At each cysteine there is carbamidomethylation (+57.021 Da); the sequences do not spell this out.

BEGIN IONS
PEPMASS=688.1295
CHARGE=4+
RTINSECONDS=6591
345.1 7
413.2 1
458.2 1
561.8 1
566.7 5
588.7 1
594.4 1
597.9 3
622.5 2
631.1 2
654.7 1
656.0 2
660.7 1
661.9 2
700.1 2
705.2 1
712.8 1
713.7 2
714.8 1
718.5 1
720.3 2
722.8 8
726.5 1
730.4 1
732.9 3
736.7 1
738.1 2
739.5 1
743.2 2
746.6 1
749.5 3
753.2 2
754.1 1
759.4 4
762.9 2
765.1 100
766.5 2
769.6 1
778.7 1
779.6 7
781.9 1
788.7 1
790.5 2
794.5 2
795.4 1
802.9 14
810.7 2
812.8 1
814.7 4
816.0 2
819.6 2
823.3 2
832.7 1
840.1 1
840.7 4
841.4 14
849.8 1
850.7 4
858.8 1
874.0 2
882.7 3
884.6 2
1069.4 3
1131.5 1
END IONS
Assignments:
y20+++: 765.1
y21+++: 802.9
y12++: 722.8
b3: 345.1
y14++: 814.7
Candidate sequences: {"DNDLPVRIQAALALQPLMRHLEVH": "high"}
PTMs: none; Calculated monoisotopic mass: 2748.4857 Da; Error: +1.1 ppm; Share of listed intensity explained: 51%; Cleavages seen: 4 of 23; From protein: Probable importin c550.11 (SPCC550.11, O59809); Protein's organism: Schizosaccharomyces pombe; Residues the ladder does not order: D1-D3, P5-A10, A11-L12, A13-H24

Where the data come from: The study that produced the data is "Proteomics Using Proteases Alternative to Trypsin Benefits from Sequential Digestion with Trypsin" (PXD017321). Origin (species): Schizosaccharomyces pombe OY26. The sample: strain: oy26; material: whole cell lysate; extract: in-gel digest with AspN. The proteins were cleaved with Asp-N. The measurements used LTQ Orbitrap Elite as the mass spectrometer and CID for fragmentation. Fragment tolerance: 0.5 m/z.